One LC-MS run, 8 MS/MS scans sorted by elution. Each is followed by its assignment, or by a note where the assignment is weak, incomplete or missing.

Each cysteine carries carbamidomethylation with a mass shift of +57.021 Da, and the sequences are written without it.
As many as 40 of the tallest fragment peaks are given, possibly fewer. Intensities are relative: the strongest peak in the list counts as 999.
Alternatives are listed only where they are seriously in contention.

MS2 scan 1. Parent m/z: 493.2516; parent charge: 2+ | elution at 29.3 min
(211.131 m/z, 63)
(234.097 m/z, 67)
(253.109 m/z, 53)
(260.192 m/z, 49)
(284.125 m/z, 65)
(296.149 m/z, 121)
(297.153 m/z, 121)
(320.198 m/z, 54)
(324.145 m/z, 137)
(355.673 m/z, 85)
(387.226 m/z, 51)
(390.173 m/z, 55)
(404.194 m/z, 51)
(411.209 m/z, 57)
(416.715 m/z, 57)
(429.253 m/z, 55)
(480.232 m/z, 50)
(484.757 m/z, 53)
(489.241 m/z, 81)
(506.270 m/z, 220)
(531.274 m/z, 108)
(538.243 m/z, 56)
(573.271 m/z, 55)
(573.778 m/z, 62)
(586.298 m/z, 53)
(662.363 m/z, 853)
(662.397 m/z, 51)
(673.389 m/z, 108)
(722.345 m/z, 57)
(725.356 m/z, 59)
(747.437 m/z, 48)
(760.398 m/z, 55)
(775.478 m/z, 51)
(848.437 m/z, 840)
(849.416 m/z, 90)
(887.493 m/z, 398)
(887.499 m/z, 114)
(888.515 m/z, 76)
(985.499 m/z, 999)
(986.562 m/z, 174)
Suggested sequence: HWGVPFSR (low, 60%) or none of these (low, 40%)
Observed mass: 984.489 Da
Fragment assignments:
(211.131 m/z, 63) "none"
(234.097 m/z, 67) "none"
(253.109 m/z, 53) "none"
(260.192 m/z, 49) "none"
(284.125 m/z, 65) "none"
(296.149 m/z, 121) "a2"
(297.153 m/z, 121) "none"
(320.198 m/z, 54) "none"
(324.145 m/z, 137) "b2"
(355.673 m/z, 85) "none"
(387.226 m/z, 51) "none"
(390.173 m/z, 55) "none"
(404.194 m/z, 51) "none"
(411.209 m/z, 57) "none"
(416.715 m/z, 57) "none"
(429.253 m/z, 55) "none"
(480.232 m/z, 50) "b4"
(484.757 m/z, 53) "none"
(489.241 m/z, 81) "y4-NH3"
(506.270 m/z, 220) "y4"
(531.274 m/z, 108) "none"
(538.243 m/z, 56) "none"
(573.271 m/z, 55) "none"
(573.778 m/z, 62) "none"
(586.298 m/z, 53) "none"
(662.363 m/z, 853) "y6"
(662.397 m/z, 51) "none"
(673.389 m/z, 108) "none"
(722.345 m/z, 57) "none"
(725.356 m/z, 59) "none"
(747.437 m/z, 48) "none"
(760.398 m/z, 55) "none"
(775.478 m/z, 51) "none"
(848.437 m/z, 840) "y7"
(849.416 m/z, 90) "none"
(887.493 m/z, 398) "none"
(887.499 m/z, 114) "none"
(888.515 m/z, 76) "none"
(985.499 m/z, 999) "parent"
(986.562 m/z, 174) "none"

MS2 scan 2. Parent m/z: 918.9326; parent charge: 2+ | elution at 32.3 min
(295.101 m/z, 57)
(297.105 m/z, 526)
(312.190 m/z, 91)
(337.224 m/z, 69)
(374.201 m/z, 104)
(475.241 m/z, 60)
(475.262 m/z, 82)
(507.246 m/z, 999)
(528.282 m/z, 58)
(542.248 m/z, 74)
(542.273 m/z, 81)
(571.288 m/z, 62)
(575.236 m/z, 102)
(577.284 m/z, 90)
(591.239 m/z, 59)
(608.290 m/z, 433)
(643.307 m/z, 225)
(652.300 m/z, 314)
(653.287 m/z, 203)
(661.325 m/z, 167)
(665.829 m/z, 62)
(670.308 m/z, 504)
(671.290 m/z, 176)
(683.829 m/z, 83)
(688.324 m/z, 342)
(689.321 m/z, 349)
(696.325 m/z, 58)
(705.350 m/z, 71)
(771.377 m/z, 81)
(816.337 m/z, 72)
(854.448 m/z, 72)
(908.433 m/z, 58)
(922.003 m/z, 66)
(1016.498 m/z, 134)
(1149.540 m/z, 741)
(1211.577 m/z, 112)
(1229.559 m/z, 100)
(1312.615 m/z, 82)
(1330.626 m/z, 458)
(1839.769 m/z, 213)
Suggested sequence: TQSSNGLPSGGSGVTPIYD (fairly high, 90%)
Molecular formula: C77H121N21O31
Observed mass: 1835.851 Da
Residues the ladder does not order: T1-G6, P8-G10, G11-V14, P16-I17, Y18-D19
Fragment assignments:
(295.101 m/z, 57) "none"
(297.105 m/z, 526) "y2"
(312.190 m/z, 91) "int. TPI"
(337.224 m/z, 69) "none"
(374.201 m/z, 104) "none"
(475.241 m/z, 60) "none"
(475.262 m/z, 82) "none"
(507.246 m/z, 999) "y4"
(528.282 m/z, 58) "none"
(542.248 m/z, 74) "none"
(542.273 m/z, 81) "none"
(571.288 m/z, 62) "none"
(575.236 m/z, 102) "b6"
(577.284 m/z, 90) "none"
(591.239 m/z, 59) "none"
(608.290 m/z, 433) "y5"
(643.307 m/z, 225) "none"
(652.300 m/z, 314) "none"
(653.287 m/z, 203) "none"
(661.325 m/z, 167) "none"
(665.829 m/z, 62) "none"
(670.308 m/z, 504) "b7-H2O"
(671.290 m/z, 176) "b7-NH3"
(683.829 m/z, 83) "none"
(688.324 m/z, 342) "b7"
(689.321 m/z, 349) "none"
(696.325 m/z, 58) "none"
(705.350 m/z, 71) "none"
(771.377 m/z, 81) "none"
(816.337 m/z, 72) "none"
(854.448 m/z, 72) "none"
(908.433 m/z, 58) "y9"
(922.003 m/z, 66) "none"
(1016.498 m/z, 134) "none"
(1149.540 m/z, 741) "y12"
(1211.577 m/z, 112) "b14-H2O"
(1229.559 m/z, 100) "b14"
(1312.615 m/z, 82) "b15-H2O"
(1330.626 m/z, 458) "b15"
(1839.769 m/z, 213) "none"

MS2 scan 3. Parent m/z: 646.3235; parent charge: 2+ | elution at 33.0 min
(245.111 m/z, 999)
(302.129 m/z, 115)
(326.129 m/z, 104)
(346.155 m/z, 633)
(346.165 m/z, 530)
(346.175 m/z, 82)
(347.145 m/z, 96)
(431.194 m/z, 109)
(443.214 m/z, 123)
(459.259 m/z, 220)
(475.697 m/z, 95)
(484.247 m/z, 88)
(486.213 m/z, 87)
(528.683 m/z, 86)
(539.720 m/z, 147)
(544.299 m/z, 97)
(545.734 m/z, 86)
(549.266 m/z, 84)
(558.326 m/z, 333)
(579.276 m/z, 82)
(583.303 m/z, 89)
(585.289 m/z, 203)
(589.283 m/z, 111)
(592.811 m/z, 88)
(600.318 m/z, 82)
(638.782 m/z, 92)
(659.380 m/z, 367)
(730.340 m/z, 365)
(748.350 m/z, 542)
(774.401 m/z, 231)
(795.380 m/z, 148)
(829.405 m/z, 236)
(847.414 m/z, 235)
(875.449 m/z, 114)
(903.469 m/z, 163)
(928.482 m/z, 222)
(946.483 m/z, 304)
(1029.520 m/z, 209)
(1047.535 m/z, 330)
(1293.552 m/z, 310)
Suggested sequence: TASEPVYVVTPE (high, 99%)
Molecular formula: C58H90N12O21
Observed mass: 1290.632 Da
Residues the ladder does not order: T1-E4, P11-E12
Fragment assignments:
(245.111 m/z, 999) "y2"
(302.129 m/z, 115) "none"
(326.129 m/z, 104) "none"
(346.155 m/z, 633) "none"
(346.165 m/z, 530) "y3"
(346.175 m/z, 82) "none"
(347.145 m/z, 96) "none"
(431.194 m/z, 109) "none"
(443.214 m/z, 123) "none"
(459.259 m/z, 220) "int. PVYV"
(475.697 m/z, 95) "none"
(484.247 m/z, 88) "none"
(486.213 m/z, 87) "b5"
(528.683 m/z, 86) "none"
(539.720 m/z, 147) "none"
(544.299 m/z, 97) "y5"
(545.734 m/z, 86) "none"
(549.266 m/z, 84) "none"
(558.326 m/z, 333) "int. PVYVV"
(579.276 m/z, 82) "none"
(583.303 m/z, 89) "none"
(585.289 m/z, 203) "b6"
(589.283 m/z, 111) "none"
(592.811 m/z, 88) "none"
(600.318 m/z, 82) "none"
(638.782 m/z, 92) "none"
(659.380 m/z, 367) "none"
(730.340 m/z, 365) "b7-H2O"
(748.350 m/z, 542) "b7"
(774.401 m/z, 231) "none"
(795.380 m/z, 148) "none"
(829.405 m/z, 236) "b8-H2O"
(847.414 m/z, 235) "b8"
(875.449 m/z, 114) "none"
(903.469 m/z, 163) "y8"
(928.482 m/z, 222) "b9-H2O"
(946.483 m/z, 304) "b9"
(1029.520 m/z, 209) "b10-H2O"
(1047.535 m/z, 330) "b10"
(1293.552 m/z, 310) "none"

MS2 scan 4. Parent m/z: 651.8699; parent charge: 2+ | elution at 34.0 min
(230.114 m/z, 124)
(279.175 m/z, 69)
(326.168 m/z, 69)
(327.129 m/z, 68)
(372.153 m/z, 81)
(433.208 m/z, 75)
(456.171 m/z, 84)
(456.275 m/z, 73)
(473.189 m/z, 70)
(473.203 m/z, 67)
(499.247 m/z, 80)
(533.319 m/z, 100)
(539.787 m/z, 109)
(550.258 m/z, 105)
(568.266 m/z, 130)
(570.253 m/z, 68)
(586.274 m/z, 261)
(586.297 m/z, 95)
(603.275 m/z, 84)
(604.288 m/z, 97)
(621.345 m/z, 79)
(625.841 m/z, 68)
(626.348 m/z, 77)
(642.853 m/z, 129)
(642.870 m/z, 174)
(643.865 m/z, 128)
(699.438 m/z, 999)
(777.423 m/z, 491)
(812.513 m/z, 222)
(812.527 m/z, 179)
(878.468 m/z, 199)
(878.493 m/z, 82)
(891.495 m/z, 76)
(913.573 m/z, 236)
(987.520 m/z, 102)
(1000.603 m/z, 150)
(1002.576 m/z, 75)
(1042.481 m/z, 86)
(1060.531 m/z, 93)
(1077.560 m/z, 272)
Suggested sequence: SNTSTLPITGLAK (fairly high, 90%)
Molecular formula: C56H99N15O20
Observed mass: 1301.725 Da
Residues the ladder does not order: S1-T3, P7-K13
Fragment assignments:
(230.114 m/z, 124) "none"
(279.175 m/z, 69) "none"
(326.168 m/z, 69) "none"
(327.129 m/z, 68) "none"
(372.153 m/z, 81) "b4-H2O"
(433.208 m/z, 75) "none"
(456.171 m/z, 84) "none"
(456.275 m/z, 73) "none"
(473.189 m/z, 70) "none"
(473.203 m/z, 67) "b5-H2O"
(499.247 m/z, 80) "none"
(533.319 m/z, 100) "none"
(539.787 m/z, 109) "none"
(550.258 m/z, 105) "none"
(568.266 m/z, 130) "none"
(570.253 m/z, 68) "none"
(586.274 m/z, 261) "b6-H2O"
(586.297 m/z, 95) "none"
(603.275 m/z, 84) "none"
(604.288 m/z, 97) "b6"
(621.345 m/z, 79) "none"
(625.841 m/z, 68) "none"
(626.348 m/z, 77) "none"
(642.853 m/z, 129) "parent-H2O^2"
(642.870 m/z, 174) "none"
(643.865 m/z, 128) "none"
(699.438 m/z, 999) "y7"
(777.423 m/z, 491) "none"
(812.513 m/z, 222) "none"
(812.527 m/z, 179) "y8"
(878.468 m/z, 199) "none"
(878.493 m/z, 82) "none"
(891.495 m/z, 76) "none"
(913.573 m/z, 236) "y9"
(987.520 m/z, 102) "none"
(1000.603 m/z, 150) "y10"
(1002.576 m/z, 75) "none"
(1042.481 m/z, 86) "none"
(1060.531 m/z, 93) "none"
(1077.560 m/z, 272) "none"

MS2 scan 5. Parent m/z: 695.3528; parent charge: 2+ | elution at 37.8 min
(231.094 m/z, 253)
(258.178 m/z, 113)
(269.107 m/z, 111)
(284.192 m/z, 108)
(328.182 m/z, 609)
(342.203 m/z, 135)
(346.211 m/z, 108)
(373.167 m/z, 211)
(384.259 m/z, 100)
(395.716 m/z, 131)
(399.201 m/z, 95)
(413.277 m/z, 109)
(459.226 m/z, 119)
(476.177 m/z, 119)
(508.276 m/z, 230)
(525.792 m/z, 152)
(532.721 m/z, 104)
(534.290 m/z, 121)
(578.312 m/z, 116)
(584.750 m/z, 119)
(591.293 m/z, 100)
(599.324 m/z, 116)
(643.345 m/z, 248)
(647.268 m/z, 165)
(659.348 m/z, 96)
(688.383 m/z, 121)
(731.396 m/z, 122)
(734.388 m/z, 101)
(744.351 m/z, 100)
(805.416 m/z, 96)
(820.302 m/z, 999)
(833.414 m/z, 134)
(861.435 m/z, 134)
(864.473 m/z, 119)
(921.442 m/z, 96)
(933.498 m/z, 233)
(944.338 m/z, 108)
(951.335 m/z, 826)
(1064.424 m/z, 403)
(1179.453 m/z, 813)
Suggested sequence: AAAAGGVTSFVVQPD (medium, 65%) or none of these (very low, 35%)
Observed mass: 1388.691 Da
Fragment assignments:
(231.094 m/z, 253) "y2"
(258.178 m/z, 113) "none"
(269.107 m/z, 111) "none"
(284.192 m/z, 108) "none"
(328.182 m/z, 609) "none"
(342.203 m/z, 135) "none"
(346.211 m/z, 108) "none"
(373.167 m/z, 211) "none"
(384.259 m/z, 100) "none"
(395.716 m/z, 131) "none"
(399.201 m/z, 95) "b6"
(413.277 m/z, 109) "none"
(459.226 m/z, 119) "none"
(476.177 m/z, 119) "none"
(508.276 m/z, 230) "none"
(525.792 m/z, 152) "none"
(532.721 m/z, 104) "none"
(534.290 m/z, 121) "none"
(578.312 m/z, 116) "none"
(584.750 m/z, 119) "none"
(591.293 m/z, 100) "none"
(599.324 m/z, 116) "b8"
(643.345 m/z, 248) "none"
(647.268 m/z, 165) "none"
(659.348 m/z, 96) "none"
(688.383 m/z, 121) "none"
(731.396 m/z, 122) "none"
(734.388 m/z, 101) "none"
(744.351 m/z, 100) "none"
(805.416 m/z, 96) "a10"
(820.302 m/z, 999) "none"
(833.414 m/z, 134) "b10"
(861.435 m/z, 134) "none"
(864.473 m/z, 119) "none"
(921.442 m/z, 96) "none"
(933.498 m/z, 233) "none"
(944.338 m/z, 108) "none"
(951.335 m/z, 826) "none"
(1064.424 m/z, 403) "none"
(1179.453 m/z, 813) "none"

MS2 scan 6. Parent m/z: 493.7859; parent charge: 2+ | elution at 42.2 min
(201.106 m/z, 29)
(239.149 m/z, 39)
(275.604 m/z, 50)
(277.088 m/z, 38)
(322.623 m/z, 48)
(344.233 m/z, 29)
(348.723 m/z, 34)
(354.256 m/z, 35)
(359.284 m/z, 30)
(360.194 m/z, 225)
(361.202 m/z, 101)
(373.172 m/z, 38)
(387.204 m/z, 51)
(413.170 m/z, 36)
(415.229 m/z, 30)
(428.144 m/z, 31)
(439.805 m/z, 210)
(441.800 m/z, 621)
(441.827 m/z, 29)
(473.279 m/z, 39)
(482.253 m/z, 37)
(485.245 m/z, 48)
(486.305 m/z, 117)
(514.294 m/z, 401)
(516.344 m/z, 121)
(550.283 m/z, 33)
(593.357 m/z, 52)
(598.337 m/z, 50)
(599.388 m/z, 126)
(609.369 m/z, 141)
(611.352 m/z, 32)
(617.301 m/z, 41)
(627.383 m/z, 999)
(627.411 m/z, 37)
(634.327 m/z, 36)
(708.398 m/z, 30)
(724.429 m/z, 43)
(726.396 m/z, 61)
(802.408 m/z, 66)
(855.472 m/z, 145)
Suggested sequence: KQSAVIPML (high, 99%)
Molecular formula: C44H79N11O12S
Observed mass: 985.557 Da
Residues the ladder does not order: K1-A4
Fragment assignments:
(201.106 m/z, 29) "none"
(239.149 m/z, 39) "b2-H2O"
(275.604 m/z, 50) "none"
(277.088 m/z, 38) "none"
(322.623 m/z, 48) "none"
(344.233 m/z, 29) "none"
(348.723 m/z, 34) "none"
(354.256 m/z, 35) "none"
(359.284 m/z, 30) "none"
(360.194 m/z, 225) "y3"
(361.202 m/z, 101) "none"
(373.172 m/z, 38) "none"
(387.204 m/z, 51) "none"
(413.170 m/z, 36) "none"
(415.229 m/z, 30) "b4"
(428.144 m/z, 31) "none"
(439.805 m/z, 210) "none"
(441.800 m/z, 621) "none"
(441.827 m/z, 29) "none"
(473.279 m/z, 39) "y4"
(482.253 m/z, 37) "none"
(485.245 m/z, 48) "none"
(486.305 m/z, 117) "a5"
(514.294 m/z, 401) "b5"
(516.344 m/z, 121) "none"
(550.283 m/z, 33) "none"
(593.357 m/z, 52) "none"
(598.337 m/z, 50) "none"
(599.388 m/z, 126) "a6"
(609.369 m/z, 141) "b6-H2O"
(611.352 m/z, 32) "none"
(617.301 m/z, 41) "none"
(627.383 m/z, 999) "b6"
(627.411 m/z, 37) "none"
(634.327 m/z, 36) "none"
(708.398 m/z, 30) "none"
(724.429 m/z, 43) "b7"
(726.396 m/z, 61) "none"
(802.408 m/z, 66) "none"
(855.472 m/z, 145) "b8"

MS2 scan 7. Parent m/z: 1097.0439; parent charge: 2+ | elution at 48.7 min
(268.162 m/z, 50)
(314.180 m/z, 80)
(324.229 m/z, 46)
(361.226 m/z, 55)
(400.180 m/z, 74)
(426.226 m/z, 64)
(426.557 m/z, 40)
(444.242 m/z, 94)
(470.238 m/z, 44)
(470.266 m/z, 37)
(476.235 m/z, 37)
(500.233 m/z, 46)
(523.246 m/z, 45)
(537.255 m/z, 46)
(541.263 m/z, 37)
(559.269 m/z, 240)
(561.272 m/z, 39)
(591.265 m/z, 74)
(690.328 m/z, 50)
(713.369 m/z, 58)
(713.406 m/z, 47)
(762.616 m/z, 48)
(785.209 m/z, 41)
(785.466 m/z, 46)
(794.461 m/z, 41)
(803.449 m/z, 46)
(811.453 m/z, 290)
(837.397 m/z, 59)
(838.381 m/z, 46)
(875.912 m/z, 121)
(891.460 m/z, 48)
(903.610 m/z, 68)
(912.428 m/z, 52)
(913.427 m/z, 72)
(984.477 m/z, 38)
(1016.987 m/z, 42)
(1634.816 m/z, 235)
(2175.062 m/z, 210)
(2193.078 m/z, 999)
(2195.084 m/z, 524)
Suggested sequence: TTGLADPGPVAQTFFVDDDVK (fairly high, 90%)
Molecular formula: C98H149N23O34
Observed mass: 2192.073 Da
Residues the ladder does not order: T1-A5, P7-T13, D18-K21
Fragment assignments:
(268.162 m/z, 50) "none"
(314.180 m/z, 80) "none"
(324.229 m/z, 46) "none"
(361.226 m/z, 55) "none"
(400.180 m/z, 74) "none"
(426.226 m/z, 64) "b5-H2O"
(426.557 m/z, 40) "none"
(444.242 m/z, 94) "b5"
(470.238 m/z, 44) "none"
(470.266 m/z, 37) "none"
(476.235 m/z, 37) "y4"
(500.233 m/z, 46) "none"
(523.246 m/z, 45) "none"
(537.255 m/z, 46) "none"
(541.263 m/z, 37) "b6-H2O"
(559.269 m/z, 240) "b6"
(561.272 m/z, 39) "none"
(591.265 m/z, 74) "y5"
(690.328 m/z, 50) "y6"
(713.369 m/z, 58) "none"
(713.406 m/z, 47) "none"
(762.616 m/z, 48) "none"
(785.209 m/z, 41) "none"
(785.466 m/z, 46) "none"
(794.461 m/z, 41) "none"
(803.449 m/z, 46) "none"
(811.453 m/z, 290) "none"
(837.397 m/z, 59) "y7"
(838.381 m/z, 46) "none"
(875.912 m/z, 121) "none"
(891.460 m/z, 48) "b10-H2O"
(903.610 m/z, 68) "none"
(912.428 m/z, 52) "none"
(913.427 m/z, 72) "none"
(984.477 m/z, 38) "y8"
(1016.987 m/z, 42) "none"
(1634.816 m/z, 235) "y15"
(2175.062 m/z, 210) "none"
(2193.078 m/z, 999) "parent"
(2195.084 m/z, 524) "none"

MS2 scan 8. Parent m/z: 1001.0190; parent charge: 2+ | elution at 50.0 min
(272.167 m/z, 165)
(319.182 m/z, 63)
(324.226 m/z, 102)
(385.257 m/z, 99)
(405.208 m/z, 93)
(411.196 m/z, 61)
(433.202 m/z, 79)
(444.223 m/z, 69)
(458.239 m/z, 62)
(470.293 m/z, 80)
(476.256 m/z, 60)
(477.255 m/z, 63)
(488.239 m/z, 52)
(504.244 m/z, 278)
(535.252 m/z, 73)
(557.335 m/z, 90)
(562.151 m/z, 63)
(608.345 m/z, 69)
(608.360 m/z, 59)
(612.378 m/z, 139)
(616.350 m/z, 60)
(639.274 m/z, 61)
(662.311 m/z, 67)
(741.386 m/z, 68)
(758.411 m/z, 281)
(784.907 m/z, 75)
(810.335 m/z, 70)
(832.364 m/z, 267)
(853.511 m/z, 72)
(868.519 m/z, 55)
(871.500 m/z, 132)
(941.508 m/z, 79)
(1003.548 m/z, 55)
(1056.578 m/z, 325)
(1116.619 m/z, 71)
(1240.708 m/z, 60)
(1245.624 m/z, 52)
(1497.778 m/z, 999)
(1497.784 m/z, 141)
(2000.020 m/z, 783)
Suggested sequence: ADVFAPCALGGAISNATLPR (high, 99%)
Molecular formula: C87H141N25O27S
Observed mass: 2000.023 Da
Residues the ladder does not order: A1-F4, P6-C7, G10-A12, S14-N15, A16-T17, P19-R20
Fragment assignments:
(272.167 m/z, 165) "y2"
(319.182 m/z, 63) "none"
(324.226 m/z, 102) "none"
(385.257 m/z, 99) "y3"
(405.208 m/z, 93) "none"
(411.196 m/z, 61) "none"
(433.202 m/z, 79) "b4"
(444.223 m/z, 69) "none"
(458.239 m/z, 62) "none"
(470.293 m/z, 80) "none"
(476.256 m/z, 60) "none"
(477.255 m/z, 63) "none"
(488.239 m/z, 52) "none"
(504.244 m/z, 278) "b5"
(535.252 m/z, 73) "none"
(557.335 m/z, 90) "y5"
(562.151 m/z, 63) "none"
(608.345 m/z, 69) "none"
(608.360 m/z, 59) "none"
(612.378 m/z, 139) "none"
(616.350 m/z, 60) "none"
(639.274 m/z, 61) "none"
(662.311 m/z, 67) "none"
(741.386 m/z, 68) "y7-NH3"
(758.411 m/z, 281) "y7"
(784.907 m/z, 75) "y16^2"
(810.335 m/z, 70) "none"
(832.364 m/z, 267) "b8"
(853.511 m/z, 72) "none"
(868.519 m/z, 55) "none"
(871.500 m/z, 132) "y8"
(941.508 m/z, 79) "none"
(1003.548 m/z, 55) "none"
(1056.578 m/z, 325) "y11"
(1116.619 m/z, 71) "none"
(1240.708 m/z, 60) "y13"
(1245.624 m/z, 52) "none"
(1497.778 m/z, 999) "none"
(1497.784 m/z, 141) "y15"
(2000.020 m/z, 783) "none"

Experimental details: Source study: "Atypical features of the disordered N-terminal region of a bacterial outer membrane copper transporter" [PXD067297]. The sample was taken from Caulobacter vibrioides NA1000. Proteolytic enzyme: trypsin. Acquired on timsTOF Pro.